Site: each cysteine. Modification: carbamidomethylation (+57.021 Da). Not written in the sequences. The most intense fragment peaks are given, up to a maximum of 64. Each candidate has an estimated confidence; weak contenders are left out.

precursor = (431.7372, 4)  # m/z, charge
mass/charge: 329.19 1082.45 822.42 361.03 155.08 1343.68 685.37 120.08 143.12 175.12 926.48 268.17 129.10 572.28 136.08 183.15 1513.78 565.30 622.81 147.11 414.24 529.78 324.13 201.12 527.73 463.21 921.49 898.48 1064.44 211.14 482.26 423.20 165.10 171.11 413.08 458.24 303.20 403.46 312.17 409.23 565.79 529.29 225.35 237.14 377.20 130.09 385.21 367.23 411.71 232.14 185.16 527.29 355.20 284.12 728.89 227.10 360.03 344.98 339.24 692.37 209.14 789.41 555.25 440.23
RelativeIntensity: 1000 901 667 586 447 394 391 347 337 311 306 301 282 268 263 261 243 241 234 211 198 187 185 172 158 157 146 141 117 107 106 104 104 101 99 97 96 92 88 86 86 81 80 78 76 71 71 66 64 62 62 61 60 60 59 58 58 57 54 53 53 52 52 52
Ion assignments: 329.19 -> y3, 822.42 -> y7, 155.08 -> internal PG, 1343.68 -> y12, 685.37 -> y6, 143.12 -> internal GL-28, 175.12 -> y1, 268.17 -> b3, 572.28 -> y5, 183.15 -> a2, 1513.78 -> y14, 565.30 -> y10(2+), 622.81 -> y11(2+), 529.78 -> y9(2+), 324.13 -> internal DAH, 921.49 -> y8, 211.14 -> b2, 482.26 -> internal PGLVD, 423.20 -> internal VDAH, 165.10 -> y3(2+), 171.11 -> internal GL, 458.24 -> y4, 403.46 -> y15(4+), 312.17 -> y3-17, 237.14 -> internal HV, 377.20 -> y10(3+), 385.21 -> internal GLVD, 367.23 -> internal PGLV, 411.71 -> y7(2+), 232.14 -> y2, 284.12 -> internal EPG, 728.89 -> y13(2+), 227.10 -> internal EP, 209.14 -> internal HV-28, 555.25 -> y5-17, 440.23 -> y4-18
Ranked matches:
- LPGLVDAHVHLNEPGR (99%)
Monoisotopic mass: 1722.9166 Da | Precursor error: +1.8 ppm | Explained intensity: 59% | Bond coverage: 15 of 15 | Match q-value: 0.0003 | Termini: one end was not made by the enzyme

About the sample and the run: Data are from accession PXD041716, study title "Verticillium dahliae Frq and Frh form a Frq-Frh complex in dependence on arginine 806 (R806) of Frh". The sample was taken from Verticillium dahliae JR2. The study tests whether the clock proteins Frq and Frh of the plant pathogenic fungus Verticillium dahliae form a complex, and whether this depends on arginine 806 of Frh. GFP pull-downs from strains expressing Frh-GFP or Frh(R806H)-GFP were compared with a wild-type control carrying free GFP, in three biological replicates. Experimental condition: strain: JR2; material: mycelium; medium: simulated xylem medium; time: 2 days; extract: GFP pull-down eluate. enzyme=trypsin. Acquisition was done on Q Exactive HF. Charge deconvolution was applied to those fragments whose charge was readable.